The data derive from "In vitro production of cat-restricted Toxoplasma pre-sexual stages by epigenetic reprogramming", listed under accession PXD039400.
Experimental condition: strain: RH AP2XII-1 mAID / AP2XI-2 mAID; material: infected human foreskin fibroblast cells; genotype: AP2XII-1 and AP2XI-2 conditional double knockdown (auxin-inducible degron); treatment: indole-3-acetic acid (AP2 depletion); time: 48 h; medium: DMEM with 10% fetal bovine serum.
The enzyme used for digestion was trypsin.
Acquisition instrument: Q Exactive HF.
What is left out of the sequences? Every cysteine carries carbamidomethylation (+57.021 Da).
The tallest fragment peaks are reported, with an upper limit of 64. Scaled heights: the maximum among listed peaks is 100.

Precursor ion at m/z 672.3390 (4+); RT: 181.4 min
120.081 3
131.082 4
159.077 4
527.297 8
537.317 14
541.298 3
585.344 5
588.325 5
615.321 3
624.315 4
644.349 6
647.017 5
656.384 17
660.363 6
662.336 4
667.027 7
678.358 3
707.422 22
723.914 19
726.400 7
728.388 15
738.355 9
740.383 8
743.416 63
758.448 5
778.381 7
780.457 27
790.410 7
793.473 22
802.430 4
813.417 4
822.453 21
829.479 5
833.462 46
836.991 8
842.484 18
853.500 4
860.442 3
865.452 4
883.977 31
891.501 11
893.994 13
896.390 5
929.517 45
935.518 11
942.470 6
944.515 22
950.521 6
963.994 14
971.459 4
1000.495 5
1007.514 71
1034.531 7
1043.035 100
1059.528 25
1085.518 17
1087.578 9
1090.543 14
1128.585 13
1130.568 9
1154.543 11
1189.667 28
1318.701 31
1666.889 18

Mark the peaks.
m/z 585.344: y_5
m/z 656.384: y_6 +A
m/z 743.416: y_7 +S
m/z 842.484: y_8 +V
m/z 929.517: y_9 +S
m/z 1189.667: y_11 +FL
m/z 1318.701: y_12 +E
m/z 728.388: y_13^2 +H
m/z 833.462: y_15^2 +PL
m/z 883.977: y_16^2 +T
m/z 963.994: y_17^2 +C
m/z 1007.514: y_18^2 +S
m/z 1043.035: y_19^2 +A
m/z 159.077: b_2 +SA
m/z 131.082: a_2
m/z 624.315: int(PLHEF)
m/z 120.081: imm. F

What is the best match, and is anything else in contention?
SASGEGLASCTPLHEFLSVSAQRPGK
How sure: secure, 99%

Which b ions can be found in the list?
b2.